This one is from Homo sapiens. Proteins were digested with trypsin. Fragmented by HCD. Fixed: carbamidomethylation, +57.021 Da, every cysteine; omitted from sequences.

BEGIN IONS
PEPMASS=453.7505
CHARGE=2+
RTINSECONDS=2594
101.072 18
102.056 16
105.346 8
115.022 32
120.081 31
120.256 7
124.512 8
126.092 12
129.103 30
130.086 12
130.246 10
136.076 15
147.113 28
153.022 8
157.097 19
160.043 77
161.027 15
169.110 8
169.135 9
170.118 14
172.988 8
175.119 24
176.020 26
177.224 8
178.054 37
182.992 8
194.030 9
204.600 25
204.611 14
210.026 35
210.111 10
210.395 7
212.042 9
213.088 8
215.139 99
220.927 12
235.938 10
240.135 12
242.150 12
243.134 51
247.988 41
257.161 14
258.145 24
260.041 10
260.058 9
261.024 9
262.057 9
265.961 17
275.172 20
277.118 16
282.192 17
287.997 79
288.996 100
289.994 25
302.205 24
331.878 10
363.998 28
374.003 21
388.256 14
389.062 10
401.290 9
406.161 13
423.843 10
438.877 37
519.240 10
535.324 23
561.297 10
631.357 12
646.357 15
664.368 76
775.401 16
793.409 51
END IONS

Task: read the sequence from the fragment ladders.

The precursor sits at m/z 453.7505 with charge 2+, so the neutral mass is 905.486 Da.

In the y series, reading runs from the C-terminus and begins at water plus a proton (19.018):
y1 147.113: +128.095 = K
y2 275.172: +128.059 = Q
y3 388.256: +113.084 = L/I
y4 535.324: +147.068 = F
y5 664.368: +129.044 = E
y6 793.409: +129.041 = E
MH+ minus the last y ion: 113.08 = L/I

b series (read from the N-terminus; start 1.007, a proton):
b2 243.134: +242.127 = a gap, perhaps E + L/I, or K + N
b4 519.240: +276.106 = a gap, perhaps E + F
The whole peptide (MH+ - H2O) lies 369.24 above the last b ion, matching unidentified residues

Result: LEEFLQK, 905.486 Da (calculated). The masses do not tell L from I, so that choice is not read from the ladders.

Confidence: 98%
Matched peaks: 101.072 immonium Q, 102.056 immonium E, 120.081 immonium F, 129.103 y1-H2O, 130.086 y1-NH3, 147.113 y1, 215.139 a2, 243.134 b2, 257.161 y2-H2O, 258.145 y2-NH3, 275.172 y2, 388.256 y3, 406.161 int(EEF), 519.240 b4, 535.324 y4, 646.357 y5-H2O, 664.368 y5, 775.401 y6-H2O, 793.409 y6